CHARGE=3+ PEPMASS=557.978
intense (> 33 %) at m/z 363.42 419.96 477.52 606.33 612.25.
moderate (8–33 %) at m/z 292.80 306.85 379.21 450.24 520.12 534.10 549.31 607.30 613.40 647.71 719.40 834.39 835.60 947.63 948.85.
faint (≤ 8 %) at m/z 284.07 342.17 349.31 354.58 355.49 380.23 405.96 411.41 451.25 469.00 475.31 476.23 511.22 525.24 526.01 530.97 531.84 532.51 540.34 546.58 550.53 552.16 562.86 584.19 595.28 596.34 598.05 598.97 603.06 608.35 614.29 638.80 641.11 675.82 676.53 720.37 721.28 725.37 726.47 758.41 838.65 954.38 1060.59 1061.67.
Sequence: (+229.16)-MNHLIDIGVAGFR
Assignment confidence: 99%
Alternatives: none found
Mods: a TMT 6/10/11-plex tag on the N-terminus; Calculated monoisotopic mass: 1670.9129 Da; Observed mass: 1670.912 Da
Assigned peaks: 379.21 is y3+, 450.24 is y4+, 549.31 is y5+, 606.33 is y6+, 719.40 is y7+, 834.39 is y8+, 947.63 is y9+, 1060.59 is y10+, 530.97 is y10++, 475.31 is b2+, 306.85 is b3++, 725.37 is b4+, 363.42 is b4++, 419.96 is b5++, 477.52 is b6++, 534.10 is b7++, 595.28 is b3-NH3+, 612.25 is b3+ or b9++, 380.23 is y3+ iso1, 451.25 is y4+ iso1, 476.23 is b2+ iso1, 596.34 is b3-NH3+ iso1, 607.30 is y6+ iso1, 720.37 is y7+ iso1, 726.47 is b4+ iso1

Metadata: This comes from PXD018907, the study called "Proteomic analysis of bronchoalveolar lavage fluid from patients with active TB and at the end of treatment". Organism(s): Homo sapiens. Exploratory study of the host proteome in bronchoalveolar lavage fluid supernatant from tuberculosis patients, comparing active pretreatment TB cases with clinically cured patients at the end of standard 6-month therapy (one of whom later relapsed). All ten patient samples were multiplexed in a single TMT 10-plex set and fractionated into 10 fractions before LC-MS. BALF supernatant filtered, concentrated, albumin/IgG depleted, acetone precipitated, FASP trypsin digestion, TMT 10-plex labelling, pooled, C18 StageTip high-pH fractionation (10 fractions); nanoLC C18, Orbitrap Fusion Lumos, positive DDA SPS-MS3. Recorded for this sample: material: bronchoalveolar lavage fluid supernatant; mixed groups: active TB pretreatment and end of treatment in one TMT set; extract: albumin and IgG depleted, C18 StageTip fractionated peptides; fraction: fraction 8. The protein sample was treated with trypsin for digestion. Spectra were recorded on Orbitrap Fusion Lumos using CID fragmentation. MS2 resolution: low (0.5 m/z tolerance).